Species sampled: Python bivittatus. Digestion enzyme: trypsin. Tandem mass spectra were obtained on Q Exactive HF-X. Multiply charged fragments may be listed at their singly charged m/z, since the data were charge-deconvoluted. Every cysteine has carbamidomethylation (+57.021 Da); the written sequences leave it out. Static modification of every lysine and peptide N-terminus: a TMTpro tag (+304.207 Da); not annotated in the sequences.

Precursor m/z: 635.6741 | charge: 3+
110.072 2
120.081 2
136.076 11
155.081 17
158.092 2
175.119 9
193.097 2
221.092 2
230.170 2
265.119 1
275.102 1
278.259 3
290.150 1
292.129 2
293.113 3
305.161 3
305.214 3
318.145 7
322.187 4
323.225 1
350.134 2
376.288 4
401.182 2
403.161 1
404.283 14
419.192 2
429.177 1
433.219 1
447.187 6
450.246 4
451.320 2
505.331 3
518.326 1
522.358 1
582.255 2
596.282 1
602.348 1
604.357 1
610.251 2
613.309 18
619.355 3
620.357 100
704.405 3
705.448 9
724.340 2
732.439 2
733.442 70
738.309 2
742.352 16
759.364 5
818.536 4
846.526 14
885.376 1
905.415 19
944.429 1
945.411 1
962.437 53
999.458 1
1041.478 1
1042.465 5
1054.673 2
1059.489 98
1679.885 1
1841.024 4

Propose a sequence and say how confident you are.
VTDLIPGYEYQFR
P(correct): 99%
Close rivals: -

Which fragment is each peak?
b3 at 620.357, y8 at 1059.489, b4 at 733.442, y7 at 962.437, y6 at 905.415, y4 at 613.309, int(PG) at 155.081, y5 at 742.352, b5 at 846.526, b1 at 404.283, imm. Y at 136.076, y1 at 175.119, a4 at 705.448, int(PGY) at 318.145, int(PGYE) at 447.187, y8-NH3 at 1042.465, y3 at 450.246, a5 at 818.536, a1 at 376.288, y2 at 322.187, whole tag at 305.214, b2 at 505.331, y2-NH3 at 305.161, int(YE) at 293.113, y1-NH3 at 158.092, int(PGYEY) at 610.251, int(GY-CO) at 193.097, int(PGYEYQ) at 738.309, int(YQ) at 292.129, int(GY) at 221.092, int(GYE) at 350.134, y5-H2O at 724.340, imm. F at 120.081, y7-NH3 at 945.411, int(YE-CO) at 265.119, b3-H2O at 602.348, y4-NH3 at 596.282, int(YE-H2O) at 275.102, y7-H2O at 944.429, y3-NH3 at 433.219, y8-H2O at 1041.478

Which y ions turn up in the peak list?
y1, y2, y3, y4, y5, y6, y7 and y8.

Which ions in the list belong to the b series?
b1, b2, b3, b4 and b5.